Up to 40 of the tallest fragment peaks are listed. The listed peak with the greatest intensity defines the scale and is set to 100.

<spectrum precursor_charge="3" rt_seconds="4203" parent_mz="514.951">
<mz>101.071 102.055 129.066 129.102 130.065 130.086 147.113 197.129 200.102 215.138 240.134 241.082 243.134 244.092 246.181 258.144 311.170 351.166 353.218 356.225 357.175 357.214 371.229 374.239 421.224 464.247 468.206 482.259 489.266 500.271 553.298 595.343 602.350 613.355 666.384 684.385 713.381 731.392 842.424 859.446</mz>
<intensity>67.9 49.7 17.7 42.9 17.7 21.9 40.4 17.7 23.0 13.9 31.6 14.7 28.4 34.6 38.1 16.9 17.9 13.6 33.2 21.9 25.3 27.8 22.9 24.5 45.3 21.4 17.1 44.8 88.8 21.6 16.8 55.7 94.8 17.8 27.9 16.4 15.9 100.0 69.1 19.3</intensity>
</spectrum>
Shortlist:
1. EKIELAQELDQVK	0.99
Modifications: none; Calculated monoisotopic mass: 1541.8301 Da; Intensity explained: 87%; Bonds covered: 11 of 12; Order not shown by the fragments: E1-K2
Fragment matches: 101.071 = immonium Q, 102.055 = a1+, 129.102 = y1-H2O+, 130.086 = y1-NH3+, 147.113 = y1+, 200.102 = int AQ, 215.138 = int IE-CO, 240.134 = b2-H2O+, 243.134 = int IE, 244.092 = int DQ, 246.181 = y2+, 258.144 = b2+, 353.218 = b3-H2O+, 357.175 = int LDQ, 357.214 = y3-NH3+, 371.229 = b3+, 374.239 = y3+, 421.224 = y7-H2O++, 482.259 = b4-H2O+, 489.266 = y4+, 500.271 = b4+, 595.343 = b5-H2O+, 602.350 = y5+, 613.355 = b5+, 666.384 = b6-H2O+, 684.385 = b6+, 713.381 = y6-H2O+, 731.392 = y6+, 842.424 = y7-NH3+, 859.446 = y7+

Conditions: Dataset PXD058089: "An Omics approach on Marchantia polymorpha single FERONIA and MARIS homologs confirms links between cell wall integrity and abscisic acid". The sample was prepared from Marchantia polymorpha. Recorded for this sample: run type: fraction series; material: thallus with rhizoids; pooled conditions: Tak-1, Tak-2, Mpfer-1, Mpmri-1; extract: strong cation exchange fractionation; fraction: SCX fraction 6. Protease: trypsin. These are HCD spectra acquired on Q Exactive Plus.